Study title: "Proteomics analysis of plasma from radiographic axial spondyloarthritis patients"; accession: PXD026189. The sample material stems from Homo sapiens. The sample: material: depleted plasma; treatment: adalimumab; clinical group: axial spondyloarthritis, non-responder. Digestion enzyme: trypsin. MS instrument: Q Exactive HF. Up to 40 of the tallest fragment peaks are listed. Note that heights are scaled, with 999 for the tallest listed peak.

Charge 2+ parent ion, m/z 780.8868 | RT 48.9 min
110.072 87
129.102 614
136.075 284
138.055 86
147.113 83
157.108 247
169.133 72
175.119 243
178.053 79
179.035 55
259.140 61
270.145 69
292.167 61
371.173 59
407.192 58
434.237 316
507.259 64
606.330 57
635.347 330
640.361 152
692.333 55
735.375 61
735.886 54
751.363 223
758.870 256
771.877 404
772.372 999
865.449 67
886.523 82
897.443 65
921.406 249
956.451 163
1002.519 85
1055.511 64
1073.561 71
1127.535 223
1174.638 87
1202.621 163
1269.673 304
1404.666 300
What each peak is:
y1+ +R: 175.119
y4+ +GTT: 434.237
y8+: 921.406
y12+: 1404.666
b5+: 640.361
b7+ +PC(cam): 897.443
b9+ +TE: 1127.535
y1-H2O+: 157.108
y2-NH3+: 259.140
prec-H2O++: 771.877
prec-NH3++: 772.372
int PIC(cam): 371.173
Possible identities:
* RPIC(cam)LPC(cam)TEGTTR | strong, 85%
Modifications: carbamidomethylation on C4 and carbamidomethylation on C7 | Formula: C63H109N21O21S2 | Mass error: +2.7 ppm | Intensity explained: 47% | Bond coverage: 5 of 12 | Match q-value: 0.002 | Organism: Homo sapiens | Measured neutral mass: 1559.759 Da